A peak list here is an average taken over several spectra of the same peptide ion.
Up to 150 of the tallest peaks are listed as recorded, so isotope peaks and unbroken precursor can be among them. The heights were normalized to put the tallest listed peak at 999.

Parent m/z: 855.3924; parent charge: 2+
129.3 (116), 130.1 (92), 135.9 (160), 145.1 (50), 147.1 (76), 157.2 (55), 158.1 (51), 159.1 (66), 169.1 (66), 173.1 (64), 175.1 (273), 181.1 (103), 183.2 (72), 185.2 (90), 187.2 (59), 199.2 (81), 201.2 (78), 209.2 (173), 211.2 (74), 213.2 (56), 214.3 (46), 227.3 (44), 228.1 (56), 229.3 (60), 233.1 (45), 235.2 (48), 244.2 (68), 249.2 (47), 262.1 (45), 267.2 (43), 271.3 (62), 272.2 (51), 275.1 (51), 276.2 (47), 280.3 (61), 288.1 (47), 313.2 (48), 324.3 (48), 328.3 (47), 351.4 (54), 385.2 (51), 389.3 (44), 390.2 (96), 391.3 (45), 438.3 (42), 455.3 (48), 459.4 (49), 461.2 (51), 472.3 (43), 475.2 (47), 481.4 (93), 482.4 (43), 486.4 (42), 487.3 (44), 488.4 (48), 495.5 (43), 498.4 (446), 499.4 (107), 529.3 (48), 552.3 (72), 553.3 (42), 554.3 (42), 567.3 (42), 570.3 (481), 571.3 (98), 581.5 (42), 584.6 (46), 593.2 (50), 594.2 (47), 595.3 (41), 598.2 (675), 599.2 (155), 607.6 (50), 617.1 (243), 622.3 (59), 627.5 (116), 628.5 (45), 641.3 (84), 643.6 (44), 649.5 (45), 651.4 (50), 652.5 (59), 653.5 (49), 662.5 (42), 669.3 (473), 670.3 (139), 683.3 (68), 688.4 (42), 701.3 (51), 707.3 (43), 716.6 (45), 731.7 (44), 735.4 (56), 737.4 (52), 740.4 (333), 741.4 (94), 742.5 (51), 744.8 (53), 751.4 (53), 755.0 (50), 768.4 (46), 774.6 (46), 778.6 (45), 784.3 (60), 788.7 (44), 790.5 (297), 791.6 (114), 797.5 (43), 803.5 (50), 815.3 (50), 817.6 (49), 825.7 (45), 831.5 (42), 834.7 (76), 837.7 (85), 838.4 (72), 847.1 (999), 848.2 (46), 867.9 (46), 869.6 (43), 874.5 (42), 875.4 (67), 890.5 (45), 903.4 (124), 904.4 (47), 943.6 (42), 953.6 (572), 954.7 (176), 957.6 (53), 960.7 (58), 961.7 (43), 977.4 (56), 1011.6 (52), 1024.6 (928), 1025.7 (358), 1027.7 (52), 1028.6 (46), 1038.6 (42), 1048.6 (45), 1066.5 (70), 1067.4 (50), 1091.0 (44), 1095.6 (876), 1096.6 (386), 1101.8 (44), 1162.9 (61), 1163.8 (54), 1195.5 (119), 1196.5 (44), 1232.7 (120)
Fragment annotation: 175.1 is y1 | 498.4 is y4 | 627.5 is y5 | 790.5 is y6 | 953.6 is y7 | 1024.6 is y8 | 1095.6 is y9 | 1232.7 is y10 | 617.1 is y10 2+ | 157.2 is y1-H2O | 481.4 is y4-NH3 | 390.2 is b3-NH3 | 499.4 is y4 isotope | 628.5 is y5 isotope | 791.6 is y6 isotope | 954.7 is y7 isotope | 1025.7 is y8 isotope | 1096.6 is y9 isotope
Peptide: C[Carbamidomethyl]MDAHAAYYEPILR
P(correct): 0.99
PTMs: carbamidomethylation on C1
Molecular formula: C75H112N20O22S2
Monoisotopic mass: 1708.7701 Da
Bonds covered: 8 of 13
Order taken from the database: C1-A4, P11-L13

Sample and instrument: This sample is of Zea mays origin. The fragmentation method was HCD. MS2 resolution: low (0.5 m/z tolerance).